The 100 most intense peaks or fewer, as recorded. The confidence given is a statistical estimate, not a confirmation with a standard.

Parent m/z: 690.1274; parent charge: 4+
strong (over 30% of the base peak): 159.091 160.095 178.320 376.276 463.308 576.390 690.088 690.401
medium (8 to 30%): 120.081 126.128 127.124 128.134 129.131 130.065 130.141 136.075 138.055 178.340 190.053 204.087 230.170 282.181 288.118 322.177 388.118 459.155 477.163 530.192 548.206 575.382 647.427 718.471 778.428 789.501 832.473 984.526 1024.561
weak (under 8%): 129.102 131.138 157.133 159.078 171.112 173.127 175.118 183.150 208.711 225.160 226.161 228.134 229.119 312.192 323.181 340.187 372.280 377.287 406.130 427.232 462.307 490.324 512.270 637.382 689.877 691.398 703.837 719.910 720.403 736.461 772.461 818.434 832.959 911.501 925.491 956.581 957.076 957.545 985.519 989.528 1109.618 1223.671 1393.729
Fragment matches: [(376.276, "y1 +K(tmt)"), (463.308, "y2 +S"), (576.390, "y3 +I"), (647.427, "y4 +A"), (718.471, "y5 +A"), (789.501, "y6 +A"), (190.053, "b1 +(ac)-M(ox)"), (406.130, "b3 +TD"), (477.163, "b4 +A"), (548.206, "b5 +A"), (388.118, "b3-H2O"), (459.155, "b4-H2O"), (530.192, "b5-H2O"), (703.837, "b11-H2O 2+"), (228.134, "internal-GVA"), (288.118, "internal-TDA"), (691.398, "internal-FAK(tmt)D"), (120.081, "imm F"), (230.170, "intact tag"), (126.128, "reporter ion"), (127.124, "reporter ion"), (128.134, "reporter ion"), (129.131, "reporter ion"), (130.141, "reporter ion"), (131.138, "reporter ion")]
Best match: (ac)-M(ox)TDAAVSFAK(tmt)DFLAGGVAAAISK(tmt) [very likely, 90%]
Modifications: acetylation on the N-terminus, oxidation on M1, a TMT 6/10/11-plex tag on K10 and a TMT 6/10/11-plex tag on K23; Molecular formula: C118[13C]8H203N27[15N]2O37S; Error: -0.7 ppm; Share of listed intensity explained: 38%; Backbone bonds with an ion: 10 of 22; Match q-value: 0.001; Neutral mass: 2756.480 Da; Stretches of unproven order: T2-D3, V6-V17

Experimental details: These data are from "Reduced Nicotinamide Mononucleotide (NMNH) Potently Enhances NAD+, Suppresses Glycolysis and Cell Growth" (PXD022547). The origin of the sample is Homo sapiens. Experimental condition: material: cultured cells. Protein cleavage by trypsin. MS instrument: Orbitrap Fusion Lumos | fragmentation: HCD.